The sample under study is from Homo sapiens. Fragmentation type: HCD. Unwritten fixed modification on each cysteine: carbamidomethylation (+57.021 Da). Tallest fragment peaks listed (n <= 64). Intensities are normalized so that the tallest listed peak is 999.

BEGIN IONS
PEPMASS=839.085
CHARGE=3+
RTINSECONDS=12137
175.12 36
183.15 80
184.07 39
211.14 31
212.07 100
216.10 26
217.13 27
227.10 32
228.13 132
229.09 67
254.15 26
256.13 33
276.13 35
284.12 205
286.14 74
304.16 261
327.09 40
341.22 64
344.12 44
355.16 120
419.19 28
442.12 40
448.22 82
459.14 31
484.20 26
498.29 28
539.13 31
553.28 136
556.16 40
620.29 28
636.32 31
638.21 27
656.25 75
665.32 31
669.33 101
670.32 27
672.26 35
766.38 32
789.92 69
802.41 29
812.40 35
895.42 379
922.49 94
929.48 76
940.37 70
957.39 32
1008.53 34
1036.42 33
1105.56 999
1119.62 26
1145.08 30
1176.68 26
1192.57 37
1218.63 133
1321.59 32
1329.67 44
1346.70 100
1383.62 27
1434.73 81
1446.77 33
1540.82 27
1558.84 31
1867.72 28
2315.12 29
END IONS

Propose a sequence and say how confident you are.
NNDDNVDGLLVQLPLPEHIDER
Chance of being right: 99%

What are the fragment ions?
  175.12 y(1)
  304.16 y(2)
  419.19 y(3)
  669.33 y(5)
  895.42 y(7)
  448.22 y(7)^2
  1105.56 y(9)
  553.28 y(9)^2
  1218.63 y(10)
  1346.70 y(11)
  1558.84 y(13)
  922.49 y(16)^2
  229.09 b(2)
  344.12 b(3)
  459.14 b(4)
  672.26 b(6)
  957.39 b(9)
  1329.67 y(11)-17
  1192.57 y(21)-17^2
  212.07 b(2)-17
  327.09 b(3)-17
  442.12 b(4)-17
  556.16 b(5)-17
  940.37 b(9)-17
  183.15 int(LP-28)
  211.14 int(LP)
  227.10 int(PE)
  228.13 int(VQ)
  286.14 int(DGL)
  341.22 int(LVQ)

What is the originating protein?
Bifunctional methylenetetrahydrofolate dehydrogenase/cyclohydrolase, mitochondrial (MTHFD2, P13995), residues 121 to 142.